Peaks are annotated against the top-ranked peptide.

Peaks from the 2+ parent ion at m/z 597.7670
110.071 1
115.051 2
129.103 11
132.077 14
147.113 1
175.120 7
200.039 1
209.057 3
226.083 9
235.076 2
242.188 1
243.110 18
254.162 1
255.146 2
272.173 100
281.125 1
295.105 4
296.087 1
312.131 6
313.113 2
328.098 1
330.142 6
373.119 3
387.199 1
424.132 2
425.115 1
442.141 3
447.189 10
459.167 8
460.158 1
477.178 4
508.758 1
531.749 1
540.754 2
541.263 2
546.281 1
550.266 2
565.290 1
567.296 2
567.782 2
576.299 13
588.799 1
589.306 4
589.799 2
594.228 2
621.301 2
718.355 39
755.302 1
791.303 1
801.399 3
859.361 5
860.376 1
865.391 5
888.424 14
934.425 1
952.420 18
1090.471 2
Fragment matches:
- y1+ +R, 175.120
- y2+ +P, 272.173
- y3+ +D, 387.199
- y4+ +Y, 550.266
- y5+ +A, 621.301
- y6+ +P, 718.355
- y7+ +M[Oxidation], 865.391
- y8+ +S, 952.420
- b2+ +NQ, 243.110
- b3+ +S, 330.142
- b4+ +M[Oxidation], 477.178
- y2-H2O+, 254.162
- y2-NH3+, 255.146
- y8-CH4SO+, 888.424
- b2-NH3+, 226.083
- b3-H2O+, 312.131
- b3-NH3+, 313.113
- b4-H2O+, 459.167
- b7-NH3+, 791.303
- b8-CH4SO+, 859.361
- int SM[Oxidation], 235.076
- int PAYD, 447.189
Call: NQSM[Oxidation]PAYDPR
Confidence: almost certain
Modified residues: oxidation on M4
Chemical formula: C49H75N15O18S
Cleavages seen: 8 of 9
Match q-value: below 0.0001
Neutral mass: 1193.519 Da

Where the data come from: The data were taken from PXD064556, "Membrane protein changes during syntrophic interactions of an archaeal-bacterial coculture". Organisms in this study: Nitratidesulfovibrio vulgaris str. Hildenborough and Methanococcus maripaludis S2. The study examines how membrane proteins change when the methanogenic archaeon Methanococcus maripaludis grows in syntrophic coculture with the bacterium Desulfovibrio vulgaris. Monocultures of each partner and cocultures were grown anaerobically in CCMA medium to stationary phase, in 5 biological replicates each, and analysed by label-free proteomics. Experimental condition: material: whole cells; medium: CCMA medium, anaerobic, 37 °C; time: stationary phase. Proteolysis: trypsin. Instrument used: Orbitrap Exploris 480. Fragmentation used: HCD.